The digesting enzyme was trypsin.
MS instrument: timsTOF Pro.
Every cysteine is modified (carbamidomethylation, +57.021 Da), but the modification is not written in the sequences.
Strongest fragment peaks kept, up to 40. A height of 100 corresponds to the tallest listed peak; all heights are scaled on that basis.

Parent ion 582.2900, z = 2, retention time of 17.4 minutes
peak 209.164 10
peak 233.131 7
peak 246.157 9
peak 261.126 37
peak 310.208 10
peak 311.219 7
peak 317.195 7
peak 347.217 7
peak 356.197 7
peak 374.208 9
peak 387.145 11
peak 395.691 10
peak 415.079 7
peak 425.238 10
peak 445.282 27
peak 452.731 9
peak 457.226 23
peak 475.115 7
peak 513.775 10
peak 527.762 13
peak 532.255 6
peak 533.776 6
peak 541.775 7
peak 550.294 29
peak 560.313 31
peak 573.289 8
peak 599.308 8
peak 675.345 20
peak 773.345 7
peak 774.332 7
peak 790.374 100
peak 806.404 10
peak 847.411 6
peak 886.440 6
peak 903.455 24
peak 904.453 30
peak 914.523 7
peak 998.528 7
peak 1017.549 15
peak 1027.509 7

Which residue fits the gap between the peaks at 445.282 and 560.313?
Peak-to-peak difference 115.031; matches aspartate (D), residue mass 115.027.

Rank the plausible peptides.
M[Oxidation]LIDDDKAAR
Estimated confidence: very high, 99%
Also possible: -

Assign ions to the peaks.
m/z 233.131: a2
m/z 246.157: y2
m/z 261.126: b2
m/z 317.195: y3
m/z 356.197: b3-H2O
m/z 374.208: b3
m/z 395.691: y7²⁺
m/z 425.238: b4-CH4SO
m/z 445.282: y4
m/z 550.294: parent-CH4SO²⁺
m/z 560.313: y5
m/z 573.289: parent-H2O²⁺
m/z 675.345: y6
m/z 773.345: y7-NH3
m/z 790.374: y7
m/z 886.440: y8-NH3
m/z 903.455: y8
m/z 998.528: y9-H2O

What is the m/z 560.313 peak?
The ion observed at m/z 560.313 is y5. It represents the last 5 residues (DKAAR), charge 1+.

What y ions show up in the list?
y2, y3, y4, y5, y6, y7 and y8.